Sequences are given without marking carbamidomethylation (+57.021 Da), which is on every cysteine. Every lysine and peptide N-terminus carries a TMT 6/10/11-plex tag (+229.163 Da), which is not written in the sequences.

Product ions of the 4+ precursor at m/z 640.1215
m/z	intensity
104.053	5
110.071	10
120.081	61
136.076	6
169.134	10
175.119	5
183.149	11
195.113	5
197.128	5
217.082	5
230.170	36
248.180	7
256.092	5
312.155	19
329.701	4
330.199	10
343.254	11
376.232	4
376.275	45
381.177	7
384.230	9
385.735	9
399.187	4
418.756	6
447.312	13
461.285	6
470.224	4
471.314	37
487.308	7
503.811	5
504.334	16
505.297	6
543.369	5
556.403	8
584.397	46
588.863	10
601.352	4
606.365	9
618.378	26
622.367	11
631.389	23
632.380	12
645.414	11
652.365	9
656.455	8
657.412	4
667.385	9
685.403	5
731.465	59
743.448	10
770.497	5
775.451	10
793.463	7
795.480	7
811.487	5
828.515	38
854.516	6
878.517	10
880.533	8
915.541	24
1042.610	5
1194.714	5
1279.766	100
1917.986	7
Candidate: IQIFPVDSAIDTISPLNQK (prob. 0.99)
Modified residues: only the fixed ones
Calculated mass: 2556.4569 Da
Error: +0.0 ppm
Explained intensity: 53%
Interpreted peaks: 120.081 [imm(F)] | 731.465 [b4] | 584.397 [b3] | 376.275 [y1] | 828.515 [b5] | 471.314 [b2] | 230.170 [intact tag] | 618.378 [y3] | 915.541 [y6] | 312.155 [int. PVD] | 504.334 [y2] | 343.254 [b1] | 169.134 [int. PV-CO] | 556.403 [a3] | 487.308 [y2-NH3] | 811.487 [b5-NH3] | 1042.610 [b7] | 217.082 [int. DT] | 197.128 [int. PV] | 399.187 [int. PVDS] | 470.224 [int. PVDSA] | 601.352 [y3-NH3]

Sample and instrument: The analysed material came from Homo sapiens. Sample conditions: material: esophageal biopsy; multiplexed: Barrett's esophagus, paired adjacent normal and non-Barrett's control biopsies. Digestion was done with trypsin. Mass spectrometer: Q Exactive HF-X. These are deconvoluted peaks, so an ion of higher charge, the precursor included, can appear at its 1+ m/z.